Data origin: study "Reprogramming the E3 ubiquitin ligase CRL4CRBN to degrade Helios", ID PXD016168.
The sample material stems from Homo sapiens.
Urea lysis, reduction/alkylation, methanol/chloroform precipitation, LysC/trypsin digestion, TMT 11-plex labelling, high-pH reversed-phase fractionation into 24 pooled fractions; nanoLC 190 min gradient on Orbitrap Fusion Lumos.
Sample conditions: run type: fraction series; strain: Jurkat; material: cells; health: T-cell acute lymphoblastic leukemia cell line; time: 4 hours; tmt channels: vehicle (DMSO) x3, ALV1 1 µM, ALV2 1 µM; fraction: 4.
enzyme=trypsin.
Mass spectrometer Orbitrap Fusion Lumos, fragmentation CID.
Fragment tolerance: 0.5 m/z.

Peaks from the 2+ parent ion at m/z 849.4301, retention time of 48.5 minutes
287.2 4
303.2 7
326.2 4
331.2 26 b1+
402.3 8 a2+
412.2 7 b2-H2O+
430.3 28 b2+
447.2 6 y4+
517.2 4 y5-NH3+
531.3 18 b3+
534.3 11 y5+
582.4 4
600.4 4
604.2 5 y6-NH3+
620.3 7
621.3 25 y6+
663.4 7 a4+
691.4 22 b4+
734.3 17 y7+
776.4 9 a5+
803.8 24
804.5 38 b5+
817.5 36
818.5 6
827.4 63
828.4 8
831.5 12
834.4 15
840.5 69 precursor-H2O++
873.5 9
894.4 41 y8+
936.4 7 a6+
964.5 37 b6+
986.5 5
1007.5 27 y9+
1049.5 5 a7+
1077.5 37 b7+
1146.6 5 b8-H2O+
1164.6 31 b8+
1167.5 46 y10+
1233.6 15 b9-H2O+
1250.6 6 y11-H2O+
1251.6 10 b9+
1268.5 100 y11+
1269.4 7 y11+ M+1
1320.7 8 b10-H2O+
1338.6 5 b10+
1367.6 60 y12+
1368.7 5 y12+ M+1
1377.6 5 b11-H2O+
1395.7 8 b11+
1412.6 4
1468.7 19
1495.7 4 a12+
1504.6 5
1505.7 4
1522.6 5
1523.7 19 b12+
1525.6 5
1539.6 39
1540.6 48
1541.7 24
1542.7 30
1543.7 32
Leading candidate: (+229.16)-TVTC(+57.02)LC(+57.02)LSSSGQR [near certain]
PTMs: a TMT 6/10/11-plex tag on the N-terminus, carbamidomethylation on C4 and carbamidomethylation on C6
Chemical formula: C65[13C]4H121N20[15N]O24S2
Calculated monoisotopic mass: 1696.8439 Da
Mass error: +1.0 ppm
From protein: U3 small nucleolar RNA-associated protein 15 homolog (UTP15, Q8TED0)
Neutral mass: 1696.846 Da